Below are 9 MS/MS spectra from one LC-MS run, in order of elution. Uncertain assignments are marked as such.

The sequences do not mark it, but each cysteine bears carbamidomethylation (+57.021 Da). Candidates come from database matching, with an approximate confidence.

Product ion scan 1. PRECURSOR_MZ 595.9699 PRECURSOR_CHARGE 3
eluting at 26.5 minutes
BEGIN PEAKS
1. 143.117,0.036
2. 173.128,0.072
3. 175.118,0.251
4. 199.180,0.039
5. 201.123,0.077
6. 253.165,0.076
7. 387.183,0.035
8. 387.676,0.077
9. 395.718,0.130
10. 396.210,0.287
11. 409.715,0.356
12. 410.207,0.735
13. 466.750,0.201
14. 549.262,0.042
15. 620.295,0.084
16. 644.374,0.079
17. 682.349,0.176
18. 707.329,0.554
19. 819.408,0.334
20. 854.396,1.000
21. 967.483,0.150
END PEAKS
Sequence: IRPGQ[+0.9840]EHIFSASTGER
Reliability: high, 85%
Elemental formula: C76H120N24O26
Ions assigned: 175.118 (y(1)), 253.165 (b(2)-NH3), 410.207 (b(7)^2+), 466.750 (b(8)^2+), 549.262 (y(5)), 620.295 (y(6)), 682.349 (b(6)), 707.329 (y(7)), 819.408 (b(7)), 854.396 (y(8)), 967.483 (y(9))

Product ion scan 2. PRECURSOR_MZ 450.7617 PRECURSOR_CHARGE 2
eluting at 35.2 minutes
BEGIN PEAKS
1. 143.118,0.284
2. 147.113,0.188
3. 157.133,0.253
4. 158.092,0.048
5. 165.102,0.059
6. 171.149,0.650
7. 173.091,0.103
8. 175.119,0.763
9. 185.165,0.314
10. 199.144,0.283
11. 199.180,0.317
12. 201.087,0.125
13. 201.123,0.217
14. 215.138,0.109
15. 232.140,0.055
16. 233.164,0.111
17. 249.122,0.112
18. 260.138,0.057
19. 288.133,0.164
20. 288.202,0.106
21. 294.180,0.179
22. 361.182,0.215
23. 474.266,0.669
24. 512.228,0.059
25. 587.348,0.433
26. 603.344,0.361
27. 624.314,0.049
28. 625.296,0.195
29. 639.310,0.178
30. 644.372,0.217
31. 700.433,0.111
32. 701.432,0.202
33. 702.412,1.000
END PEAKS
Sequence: EALLLQ[+0.9840]GR
Reliability: very high, 99%
Elemental formula: C39H69N11O13
Ions assigned: 158.092 (y(1)-NH3), 173.091 (a(2)), 175.119 (y(1)), 201.087 (b(2)), 232.140 (y(2)), 294.180 (y(5)^2+), 361.182 (y(3)), 474.266 (y(4)), 587.348 (y(5)), 700.433 (y(6))

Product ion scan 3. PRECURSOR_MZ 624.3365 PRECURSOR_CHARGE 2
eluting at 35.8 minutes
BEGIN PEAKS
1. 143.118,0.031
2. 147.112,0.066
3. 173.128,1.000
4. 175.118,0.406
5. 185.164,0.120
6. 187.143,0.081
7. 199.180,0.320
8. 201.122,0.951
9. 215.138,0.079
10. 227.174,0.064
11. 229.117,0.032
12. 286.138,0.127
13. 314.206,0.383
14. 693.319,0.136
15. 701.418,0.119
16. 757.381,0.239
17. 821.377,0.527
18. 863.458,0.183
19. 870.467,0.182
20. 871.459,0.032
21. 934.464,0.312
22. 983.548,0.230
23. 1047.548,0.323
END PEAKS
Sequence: TVLIQEM[+15.9949]IQ[+0.9840]R
Reliability: high, 95%
Elemental formula: C53H94N14O18S
Ions assigned: 173.128 (a(2)), 175.118 (y(1)), 199.180 (internal-LI-CO), 201.122 (b(2)), 227.174 (internal-LI), 314.206 (b(3)), 693.319 (y(5)), 757.381 (y(6)-CH4SO), 821.377 (y(6)), 870.467 (y(7)-CH4SO), 934.464 (y(7)), 983.548 (y(8)-CH4SO), 1047.548 (y(8))

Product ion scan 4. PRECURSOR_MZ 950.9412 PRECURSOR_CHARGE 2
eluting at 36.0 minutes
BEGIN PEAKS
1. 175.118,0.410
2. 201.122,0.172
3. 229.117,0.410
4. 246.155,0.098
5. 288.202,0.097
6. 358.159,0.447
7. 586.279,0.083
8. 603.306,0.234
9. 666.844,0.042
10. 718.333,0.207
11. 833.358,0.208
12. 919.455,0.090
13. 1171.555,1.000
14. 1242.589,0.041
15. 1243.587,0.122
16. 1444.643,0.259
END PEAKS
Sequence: DLEDLAQDAQETDPALR selected as M+1
Reliability: moderate, 70%
Alternatives: DLEDLAQDAQ[+0.9840]ETDPALR [very low, 5%]; DLEDLAQ[+0.9840]DAQETDPALR [very low, 5%]
The extra dalton could be deamidation or an isotope peak.
Ions assigned, assuming the first: 175.118 (y(1)), 201.122 (a(2)), 229.117 (b(2)), 288.202 (y(2)), 358.159 (b(3)), 1243.587 (y(11))

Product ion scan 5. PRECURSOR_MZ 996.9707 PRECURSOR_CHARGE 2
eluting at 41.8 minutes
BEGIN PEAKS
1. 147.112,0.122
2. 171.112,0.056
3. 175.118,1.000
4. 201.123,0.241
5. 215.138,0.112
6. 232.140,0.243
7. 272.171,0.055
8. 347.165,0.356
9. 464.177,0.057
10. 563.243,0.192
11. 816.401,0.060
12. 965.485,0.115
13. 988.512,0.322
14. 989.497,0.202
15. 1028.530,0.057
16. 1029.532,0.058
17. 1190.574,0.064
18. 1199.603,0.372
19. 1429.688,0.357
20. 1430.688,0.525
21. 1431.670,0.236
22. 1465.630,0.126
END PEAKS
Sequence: SDFNVPLDADKNITDDGR selected as M+1
Reliability: high, 90%
Elemental formula: C83H130N24O33
Ions assigned: 175.118 (y(1)), 215.138 (internal-IT), 232.140 (y(2)), 347.165 (y(3)), 464.177 (b(4)), 563.243 (b(5)), 1429.688 (b(13)), 1430.688 (b(13) 13C)

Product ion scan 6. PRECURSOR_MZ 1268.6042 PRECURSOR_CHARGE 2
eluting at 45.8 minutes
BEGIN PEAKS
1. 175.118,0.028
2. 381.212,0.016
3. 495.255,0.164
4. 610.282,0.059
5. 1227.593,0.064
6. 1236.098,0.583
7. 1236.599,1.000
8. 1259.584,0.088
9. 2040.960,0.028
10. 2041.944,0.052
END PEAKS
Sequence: GM[+15.9949]WGPRPTATVEAANEQLDNYAK selected as M+1
Reliability: low, 40%
Alternatives: GMWGP[+15.9949]RPTATVEAANEQLDNYAK selected as M+1 [very low, 10%]; GMWGPRP[+15.9949]TATVEAANEQLDNYAK selected as M+1 [very low, 10%]
Too few site-determining ions to place the modification firmly.
Ions assigned, assuming the first: 381.212 (y(3)), 495.255 (y(4)), 610.282 (y(5)), 1236.098 (prec-CH4SO^2+), 1236.599 (y(11)), 1259.584 (prec-NH3^2+), 2040.960 (b(19))

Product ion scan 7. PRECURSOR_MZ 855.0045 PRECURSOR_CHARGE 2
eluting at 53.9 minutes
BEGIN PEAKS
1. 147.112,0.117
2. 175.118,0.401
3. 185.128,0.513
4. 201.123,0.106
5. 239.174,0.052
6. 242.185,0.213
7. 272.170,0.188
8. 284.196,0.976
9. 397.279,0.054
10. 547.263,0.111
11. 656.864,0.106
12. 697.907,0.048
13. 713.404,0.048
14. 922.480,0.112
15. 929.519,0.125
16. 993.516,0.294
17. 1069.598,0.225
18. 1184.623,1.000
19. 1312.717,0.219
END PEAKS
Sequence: IAVLKDGILQ[+0.9840]QVGTPR
Reliability: very low, 35%
Alternatives: IAVLKDGILQQ[+0.9840]VGTPR [very low, 30%]; IAVLKDGLLQ[+0.9840]QVGTPR [very low, 20%]
Ions assigned, assuming the first: 175.118 (y(1)), 185.128 (b(2)), 242.185 (internal-LK), 272.170 (y(2)), 284.196 (b(3)), 397.279 (b(4)), 656.864 (y(12)^2+), 713.404 (y(13)^2+), 1069.598 (y(10)), 1184.623 (y(11)), 1312.717 (y(12))

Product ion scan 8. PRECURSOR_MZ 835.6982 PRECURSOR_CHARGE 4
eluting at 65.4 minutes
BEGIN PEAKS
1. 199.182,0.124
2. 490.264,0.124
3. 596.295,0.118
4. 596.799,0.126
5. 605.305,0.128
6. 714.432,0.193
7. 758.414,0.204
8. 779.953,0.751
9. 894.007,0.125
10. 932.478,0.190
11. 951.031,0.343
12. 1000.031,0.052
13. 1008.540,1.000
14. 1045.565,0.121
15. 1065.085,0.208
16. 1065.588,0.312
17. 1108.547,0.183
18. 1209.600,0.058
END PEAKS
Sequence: no reliable match

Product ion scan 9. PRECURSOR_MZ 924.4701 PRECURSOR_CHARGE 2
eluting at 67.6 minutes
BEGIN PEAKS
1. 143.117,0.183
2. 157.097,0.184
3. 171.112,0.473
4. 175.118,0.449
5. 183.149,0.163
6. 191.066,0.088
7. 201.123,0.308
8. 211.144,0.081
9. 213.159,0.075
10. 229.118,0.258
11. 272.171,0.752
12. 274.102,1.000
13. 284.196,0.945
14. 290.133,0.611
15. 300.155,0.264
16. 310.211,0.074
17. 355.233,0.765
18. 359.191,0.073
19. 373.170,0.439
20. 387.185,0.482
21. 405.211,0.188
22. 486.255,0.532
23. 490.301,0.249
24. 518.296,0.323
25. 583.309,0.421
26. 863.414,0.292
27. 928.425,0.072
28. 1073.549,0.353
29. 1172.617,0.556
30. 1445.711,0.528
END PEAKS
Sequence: GILAYTEDPIVSADIVGD
Reliability: very high, 99%
Elemental formula: C82H130N18O30
Ions assigned: 143.117 (a(2)), 157.097 (internal-VG), 171.112 (b(2)), 183.149 (internal-PI-CO), 191.066 (y(2)), 201.123 (internal-DI-CO), 211.144 (internal-PI), 213.159 (internal-IV), 229.118 (internal-DI), 274.102 (internal-SAD), 284.196 (b(3)), 290.133 (y(3)), 300.155 (internal-ADI), 310.211 (internal-PIV), 355.233 (b(4)), 373.170 (internal-VSAD), 387.185 (internal-SADI), 490.301 (a(5)), 518.296 (b(5)), 583.309 (internal-PIVSAD), 863.414 (b(8)), 1073.549 (b(10)), 1172.617 (b(11)), 1445.711 (b(14))

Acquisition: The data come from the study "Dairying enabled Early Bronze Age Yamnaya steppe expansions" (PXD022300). The sample: organism: Homo sapiens; material: dental calculus (ancient). The sample was digested using trypsin. The experiment used Q Exactive HF as its mass spectrometer.